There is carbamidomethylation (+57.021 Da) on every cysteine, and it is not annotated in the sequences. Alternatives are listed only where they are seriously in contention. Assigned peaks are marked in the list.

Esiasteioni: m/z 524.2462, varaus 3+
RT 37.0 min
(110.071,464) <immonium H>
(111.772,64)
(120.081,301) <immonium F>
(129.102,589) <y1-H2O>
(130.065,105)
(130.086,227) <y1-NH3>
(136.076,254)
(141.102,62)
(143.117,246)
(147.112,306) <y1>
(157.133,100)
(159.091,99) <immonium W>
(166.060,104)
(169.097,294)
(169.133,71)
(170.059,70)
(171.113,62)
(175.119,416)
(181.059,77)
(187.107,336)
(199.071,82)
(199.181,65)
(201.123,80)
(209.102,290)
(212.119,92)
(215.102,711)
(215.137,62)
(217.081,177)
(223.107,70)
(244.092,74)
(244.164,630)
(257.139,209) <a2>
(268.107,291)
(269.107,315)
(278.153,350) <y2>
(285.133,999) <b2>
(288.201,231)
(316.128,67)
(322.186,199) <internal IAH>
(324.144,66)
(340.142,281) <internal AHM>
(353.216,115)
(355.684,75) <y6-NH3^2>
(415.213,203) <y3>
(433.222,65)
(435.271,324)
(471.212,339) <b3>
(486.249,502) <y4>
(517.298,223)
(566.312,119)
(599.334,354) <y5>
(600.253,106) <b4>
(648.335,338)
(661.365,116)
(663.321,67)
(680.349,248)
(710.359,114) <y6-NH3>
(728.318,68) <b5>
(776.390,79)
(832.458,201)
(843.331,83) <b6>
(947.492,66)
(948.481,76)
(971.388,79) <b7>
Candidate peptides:
#1 FHWEQDQIAHMK as its M+1 isotope [90%]
Modifications: none | Elemental formula: C71H100N20O19S | Source protein: ATP-binding cassette sub-family F member 2 (ABCF2, Q9UG63) | Neutral mass: 1569.717 Da (M+1 peak) | Residues the ladder does not order: F1-H2

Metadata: organism=Homo sapiens. The protein sample was treated with trypsin for digestion. The data were collected using HCD fragmentation.